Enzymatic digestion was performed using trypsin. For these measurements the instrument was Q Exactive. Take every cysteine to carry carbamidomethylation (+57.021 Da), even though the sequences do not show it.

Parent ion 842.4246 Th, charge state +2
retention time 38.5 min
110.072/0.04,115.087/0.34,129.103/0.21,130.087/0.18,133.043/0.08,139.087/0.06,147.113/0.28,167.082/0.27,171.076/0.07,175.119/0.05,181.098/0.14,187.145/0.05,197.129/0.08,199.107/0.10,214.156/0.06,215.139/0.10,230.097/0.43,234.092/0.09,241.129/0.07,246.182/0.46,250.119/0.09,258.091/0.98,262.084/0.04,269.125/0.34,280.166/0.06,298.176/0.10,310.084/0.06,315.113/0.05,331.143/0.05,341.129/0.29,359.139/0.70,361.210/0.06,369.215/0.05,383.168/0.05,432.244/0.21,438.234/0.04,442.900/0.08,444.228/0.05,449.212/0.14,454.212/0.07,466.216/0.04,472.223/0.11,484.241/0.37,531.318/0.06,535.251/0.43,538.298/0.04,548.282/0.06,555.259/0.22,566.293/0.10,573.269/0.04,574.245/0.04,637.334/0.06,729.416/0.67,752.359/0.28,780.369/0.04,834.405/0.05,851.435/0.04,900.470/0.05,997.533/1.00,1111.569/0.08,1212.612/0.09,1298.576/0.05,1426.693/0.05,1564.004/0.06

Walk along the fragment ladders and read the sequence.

Precursor m/z = 842.4246, charge = 2+, neutral mass = 1682.835 Da.

In the y series, reading runs from the C-terminus and begins at water plus a proton (19.018):
y1 147.113: +128.095 = K
y2 246.182: +99.069 = V
y3 361.210: +115.028 = D
y4 432.244: +71.034 = A
y5 531.318: +99.074 = V
y7 729.416: +198.098 = a gap consistent with P + T
y9 900.470: +171.054 = a gap consistent with G + N
y10 997.533: +97.063 = P
y11 1111.569: +114.036 = N
y12 1212.612: +101.043 = T
Delta mass, final y ion to intact peptide (MH+): 471.23 = an open gap

b series from the N-terminal end, starting value H+ (1.007):
b2 258.091: +257.084 = a gap consistent with C(+57.02) + P, or E + Q
b3 359.139: +101.048 = T
b4 472.223: +113.084 = L/I
b5 573.269: +101.046 = T

The steps fix <257.084>TLTNP<171.054><198.098>VADVK, where a mass stands for residues that they leave open. Any L could be I.

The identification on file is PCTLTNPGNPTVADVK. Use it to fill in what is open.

257.084: PC(cam), 257.083 by calculation
171.054: GN, 171.064 by calculation
198.098: PT, 198.100 by calculation
The whole peptide comes to 1682.830 Da, against 1682.835 measured.

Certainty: firm, 99%
Matched peaks:
m/z 129.103: y1-H2O
m/z 130.087: y1-NH3
m/z 133.043: immonium C(cam)
m/z 147.113: y1
m/z 181.098: internal-PT-H2O
m/z 187.145: internal-TL-CO
m/z 197.129: internal-TL-H2O
m/z 199.107: internal-PT
m/z 215.139: internal-TL
m/z 230.097: a2
m/z 234.092: internal-CT-CO
m/z 246.182: y2
m/z 258.091: b2
m/z 262.084: internal-CT
m/z 269.125: internal-NPG
m/z 280.166: internal-PTV-H2O
m/z 298.176: internal-PTV
m/z 331.143: a3
m/z 341.129: b3-H2O
m/z 359.139: b3
m/z 361.210: y3
m/z 369.215: internal-PTVA
m/z 383.168: internal-NPGN
m/z 432.244: y4
m/z 444.228: a4
m/z 454.212: b4-H2O
m/z 472.223: b4
m/z 484.241: internal-PTVAD
m/z 531.318: y5
m/z 555.259: b5-H2O
m/z 566.293: internal-PGNPTV
m/z 573.269: b5
m/z 729.416: y7
m/z 900.470: y9
m/z 997.533: y10
m/z 1111.569: y11
m/z 1212.612: y12